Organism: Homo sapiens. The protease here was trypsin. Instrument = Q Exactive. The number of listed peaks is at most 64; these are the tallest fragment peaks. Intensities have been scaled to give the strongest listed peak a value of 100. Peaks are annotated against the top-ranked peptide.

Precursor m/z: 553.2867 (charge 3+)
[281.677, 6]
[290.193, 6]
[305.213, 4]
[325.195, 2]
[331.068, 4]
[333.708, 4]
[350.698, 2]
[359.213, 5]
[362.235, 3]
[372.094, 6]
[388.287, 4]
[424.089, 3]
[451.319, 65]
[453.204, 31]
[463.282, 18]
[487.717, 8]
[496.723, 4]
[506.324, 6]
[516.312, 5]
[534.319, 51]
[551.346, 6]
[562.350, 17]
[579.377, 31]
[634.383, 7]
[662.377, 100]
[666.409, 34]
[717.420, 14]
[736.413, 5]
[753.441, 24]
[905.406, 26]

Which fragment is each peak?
[(451.319, "y1"), (579.377, "y2"), (290.193, "y2++"), (666.409, "y3"), (333.708, "y3++"), (753.441, "y4"), (362.235, "b1"), (463.282, "b2"), (534.319, "b3"), (662.377, "b4"), (905.406, "b5"), (562.350, "y2-NH3"), (281.677, "y2-NH3++"), (325.195, "y3-NH3++"), (736.413, "y4-NH3"), (516.312, "b3-H2O"), (506.324, "a3"), (634.383, "a4"), (331.068, "Y(+79.97)S internal"), (372.094, "QY(+79.97) internal"), (305.213, "cleaved tag")]

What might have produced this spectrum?
* (+304.21)-GTAQY(+79.97)SSQK(+304.21): 0.99

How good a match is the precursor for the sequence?
Theory gives m/z 553.2863; the error is then +0.8 ppm.

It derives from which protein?
Plakophilin-2 (PKP2, Q99959), residues 126 to 134.

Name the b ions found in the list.
b1, b2, b3, b4 and b5.